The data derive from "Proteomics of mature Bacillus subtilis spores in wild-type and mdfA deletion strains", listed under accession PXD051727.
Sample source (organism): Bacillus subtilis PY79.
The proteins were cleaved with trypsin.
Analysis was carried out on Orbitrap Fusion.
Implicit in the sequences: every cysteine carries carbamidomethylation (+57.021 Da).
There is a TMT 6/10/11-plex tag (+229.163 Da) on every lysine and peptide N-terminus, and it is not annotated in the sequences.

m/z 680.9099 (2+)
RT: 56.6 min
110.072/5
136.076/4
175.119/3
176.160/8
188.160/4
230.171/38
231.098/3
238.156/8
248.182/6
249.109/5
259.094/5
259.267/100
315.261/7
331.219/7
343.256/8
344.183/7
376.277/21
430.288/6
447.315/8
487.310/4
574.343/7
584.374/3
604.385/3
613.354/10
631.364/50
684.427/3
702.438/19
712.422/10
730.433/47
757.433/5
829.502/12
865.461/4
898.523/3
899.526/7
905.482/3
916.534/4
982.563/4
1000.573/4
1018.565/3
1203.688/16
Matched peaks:
cleaved tag 230.171
a1 315.261
b1 343.256
y1 376.277
y3 604.385
b5 757.433
y6 905.482
y7 1018.565
Best hit: IIGEDIDK
Confidence in the match: fairly confident
PTMs: only the fixed ones
Formula: C55[13C]8H107N11[15N]2O19
Bond coverage: 4 of 7
From protein: Phosphoglucomutase (pgcA, P18159)
Protein positions: 202-209
Observed mass: 1359.805 Da